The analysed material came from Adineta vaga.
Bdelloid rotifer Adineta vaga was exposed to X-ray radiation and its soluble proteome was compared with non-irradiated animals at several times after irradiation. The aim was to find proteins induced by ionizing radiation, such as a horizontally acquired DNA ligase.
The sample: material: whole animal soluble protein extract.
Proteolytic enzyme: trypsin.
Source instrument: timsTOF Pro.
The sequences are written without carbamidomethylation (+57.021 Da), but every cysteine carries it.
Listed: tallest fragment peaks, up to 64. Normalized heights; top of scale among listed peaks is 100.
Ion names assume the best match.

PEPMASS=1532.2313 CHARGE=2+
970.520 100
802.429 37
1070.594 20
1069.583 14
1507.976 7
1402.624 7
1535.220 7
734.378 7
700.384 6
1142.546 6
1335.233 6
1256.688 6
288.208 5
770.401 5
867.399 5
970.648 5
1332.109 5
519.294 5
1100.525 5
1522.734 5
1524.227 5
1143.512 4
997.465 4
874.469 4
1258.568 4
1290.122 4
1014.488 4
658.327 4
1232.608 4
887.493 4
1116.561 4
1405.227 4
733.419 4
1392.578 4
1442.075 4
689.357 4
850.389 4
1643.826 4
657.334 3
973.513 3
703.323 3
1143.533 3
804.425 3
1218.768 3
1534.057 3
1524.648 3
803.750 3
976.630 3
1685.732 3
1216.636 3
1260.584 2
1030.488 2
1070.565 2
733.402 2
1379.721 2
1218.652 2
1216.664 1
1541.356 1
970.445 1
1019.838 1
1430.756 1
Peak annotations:
970.520  y8
802.429  y6
1069.583  y9
1402.624  b12-18
734.378  b7-18
1142.546  b10
867.399  b8
1332.109  y21^2
519.294  y4
1014.488  b9
1643.826  y13
1379.721  y11
1216.664  y10
Matches:
#1 IVTSSYTDFQDYTYYFVPAPWLCVK (90%)
Chemical formula: C147H203N29O41S
Mass error: +2.2 ppm
Backbone bonds with an ion: 11 of 24
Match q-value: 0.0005
Neutral mass: 3062.448 Da
Order not shown by the fragments: I1-S4, S5-D8, D11-Y12, T13-Y14, P18-A19, P20-W21, L22-K25